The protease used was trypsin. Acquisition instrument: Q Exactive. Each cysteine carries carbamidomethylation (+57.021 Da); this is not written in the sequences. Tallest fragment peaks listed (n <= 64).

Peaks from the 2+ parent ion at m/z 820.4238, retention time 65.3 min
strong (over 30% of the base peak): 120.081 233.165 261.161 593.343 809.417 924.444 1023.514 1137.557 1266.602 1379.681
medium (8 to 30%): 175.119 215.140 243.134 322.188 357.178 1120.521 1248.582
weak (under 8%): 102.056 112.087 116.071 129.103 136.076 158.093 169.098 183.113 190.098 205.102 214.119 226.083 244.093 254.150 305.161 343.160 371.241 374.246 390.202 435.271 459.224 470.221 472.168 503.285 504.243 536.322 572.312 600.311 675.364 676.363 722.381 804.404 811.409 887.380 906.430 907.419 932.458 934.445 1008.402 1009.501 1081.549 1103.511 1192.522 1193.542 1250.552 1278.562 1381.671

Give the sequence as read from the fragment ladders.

A precursor at m/z 820.4238 with charge 2+ means a neutral mass of 1638.833 Da.

y ladder, starting at 19.018 for water plus a proton, read from the C-terminus:
y1 175.119: +156.101 = R
y2 322.188: +147.069 = F
y3 435.271: +113.083 = L/I
y4 536.322: +101.051 = T
y5 593.343: +57.021 = G
y6 722.381: +129.038 = E
y7 809.417: +87.036 = S
y8 924.444: +115.027 = D
y9 1023.514: +99.070 = V
y10 1137.557: +114.043 = N
y11 1266.602: +129.045 = E
y12 1379.681: +113.079 = L/I
MH+ minus the last y ion: 260.16 = a gap, perhaps F + L/I

b series (read from the N-terminus; start 1.007, a proton):
b2 261.161: +260.154 = a gap, perhaps F + L/I
b3 374.246: +113.085 = L/I
b4 503.285: +129.039 = E

Putting the steps together: [gap 260.154]LENVDSEGTLFR. This is not a full sequence. L = Leu or Ile.

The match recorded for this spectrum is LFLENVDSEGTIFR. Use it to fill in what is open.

- LF: calculated 260.152, observed 260.154
Its calculated mass is 1638.825 Da, and the precursor gives 1638.833.

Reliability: 99%
Explained peaks: 102.056 imm E | 112.087 imm R-17 | 120.081 imm F | 158.093 y1-17 | 175.119 y1 | 214.119 internal NV | 215.140 internal TI | 226.083 internal EN-18 | 233.165 a2 | 243.134 internal LE | 244.093 internal EN | 261.161 b2 | 305.161 y2-17 | 322.188 y2 | 343.160 internal ENV | 357.178 internal LEN | 374.246 b3 | 390.202 internal FLE | 435.271 y3 | 503.285 b4 | 504.243 internal FLEN | 536.322 y4 | 593.343 y5 | 722.381 y6 | 809.417 y7 | 811.409 parent-18^2 | 906.430 y8-18 | 907.419 y8-17 | 924.444 y8 | 1023.514 y9 | 1120.521 y10-17 | 1137.557 y10 | 1248.582 y11-18 | 1266.602 y11 | 1379.681 y12